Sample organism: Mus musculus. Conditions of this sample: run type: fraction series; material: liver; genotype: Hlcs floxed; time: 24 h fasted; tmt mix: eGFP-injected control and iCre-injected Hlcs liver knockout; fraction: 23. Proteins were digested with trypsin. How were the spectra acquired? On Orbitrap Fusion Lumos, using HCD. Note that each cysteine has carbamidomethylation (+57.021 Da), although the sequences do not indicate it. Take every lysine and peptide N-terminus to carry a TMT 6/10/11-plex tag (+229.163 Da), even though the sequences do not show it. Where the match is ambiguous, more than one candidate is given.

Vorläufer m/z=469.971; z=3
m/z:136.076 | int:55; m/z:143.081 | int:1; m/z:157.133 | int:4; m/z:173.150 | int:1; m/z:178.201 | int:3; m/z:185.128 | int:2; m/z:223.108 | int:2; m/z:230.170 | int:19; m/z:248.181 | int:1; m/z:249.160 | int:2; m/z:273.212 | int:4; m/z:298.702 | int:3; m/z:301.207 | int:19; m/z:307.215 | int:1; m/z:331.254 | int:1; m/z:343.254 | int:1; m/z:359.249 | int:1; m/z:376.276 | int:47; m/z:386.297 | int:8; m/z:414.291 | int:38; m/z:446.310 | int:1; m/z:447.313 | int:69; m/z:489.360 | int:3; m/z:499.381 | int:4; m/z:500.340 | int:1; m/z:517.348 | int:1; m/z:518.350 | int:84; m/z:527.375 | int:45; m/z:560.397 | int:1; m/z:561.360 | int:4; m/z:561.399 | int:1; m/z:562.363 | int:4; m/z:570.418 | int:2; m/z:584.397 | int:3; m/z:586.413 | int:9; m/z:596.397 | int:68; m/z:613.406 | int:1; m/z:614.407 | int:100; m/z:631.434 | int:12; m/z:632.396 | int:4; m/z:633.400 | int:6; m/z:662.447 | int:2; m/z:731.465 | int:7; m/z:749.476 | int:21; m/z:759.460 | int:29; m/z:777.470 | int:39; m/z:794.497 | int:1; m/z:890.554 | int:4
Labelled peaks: 136.076 [Y immonium]; 143.081 [internal AA]; 157.133 [internal LA-CO]; 185.128 [internal LA]; 230.170 [intact tag]; 273.212 [a1]; 301.207 [b1]; 359.249 [y1-NH3]; 376.276 [y1]; 386.297 [a2]; 414.291 [b2]; 447.313 [y2]; 499.381 [a3]; 500.340 [y3-H2O]; 518.350 [y3]; 527.375 [b3]; 586.413 [a4]; 596.397 [b4-H2O]; 614.407 [b4]; 631.434 [y4]; 749.476 [a5]; 759.460 [b5-H2O]; 777.470 [b5]; 794.497 [y5]; 890.554 [b6]
Putative IDs:
1. AILSYLAAK, 99%
Mods: only the fixed ones
Elemental formula: C61[13C]8H116N12[15N]2O16
Intensity explained: 92%
Cleavages seen: 8 of 8
Observed mass: 1406.891 Da
Stretches of unproven order: none